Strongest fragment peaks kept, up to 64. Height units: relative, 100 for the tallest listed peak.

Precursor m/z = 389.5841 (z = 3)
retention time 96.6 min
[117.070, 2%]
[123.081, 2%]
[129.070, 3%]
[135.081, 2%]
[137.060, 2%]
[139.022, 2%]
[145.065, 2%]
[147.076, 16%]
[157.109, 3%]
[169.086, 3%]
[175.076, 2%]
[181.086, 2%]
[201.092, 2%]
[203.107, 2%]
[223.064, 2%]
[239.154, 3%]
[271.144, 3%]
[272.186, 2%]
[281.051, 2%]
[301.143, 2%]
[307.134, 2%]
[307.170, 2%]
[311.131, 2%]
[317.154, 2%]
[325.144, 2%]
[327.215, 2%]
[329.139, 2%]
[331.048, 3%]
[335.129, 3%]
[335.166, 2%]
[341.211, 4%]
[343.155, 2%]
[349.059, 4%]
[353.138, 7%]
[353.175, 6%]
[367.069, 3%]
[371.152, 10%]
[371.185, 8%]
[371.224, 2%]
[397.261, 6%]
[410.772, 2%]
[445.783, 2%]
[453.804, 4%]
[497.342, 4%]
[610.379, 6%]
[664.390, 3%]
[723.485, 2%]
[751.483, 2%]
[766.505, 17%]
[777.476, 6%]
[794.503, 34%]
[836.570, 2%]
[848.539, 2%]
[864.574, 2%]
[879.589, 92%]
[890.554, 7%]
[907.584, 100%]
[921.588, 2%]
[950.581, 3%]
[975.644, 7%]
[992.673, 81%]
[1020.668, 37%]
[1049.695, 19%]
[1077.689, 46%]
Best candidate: RPSLRALLLGA
Reliability: 0.99
Molecular formula: C52H95N17O13
Precursor mass error: +0.8 ppm
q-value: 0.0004
Protein: Insulin-like growth factor-binding protein 7 (IGFBP7, Q16270)
Position in protein: 3-13
Taxon: Homo sapiens
Neutral mass: 1165.730 Da
Order not fixed by the main ion series: R1-R5
Annotation: 147.076 = y2, 610.379 = b5, 341.211 = b6++, 794.503 = b7, 907.584 = b8, 1020.668 = b9, 1077.689 = b10, 664.390 = b6-NH3, 777.476 = b7-NH3, 890.554 = b8-NH3, 445.783 = b8-NH3++, 766.505 = a7, 879.589 = a8, 992.673 = a9, 1049.695 = a10

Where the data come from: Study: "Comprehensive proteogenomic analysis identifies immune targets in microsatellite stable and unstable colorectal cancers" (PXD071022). Sample: Homo sapiens. The sample: material: primary tumor tissue (large intestine); clinical group: mucinous adenocarcinoma; extract: HLA class I peptides (W6/32 immunoprecipitation). Digestion protocol: none (no protease). These spectra were measured on Orbitrap Ascend.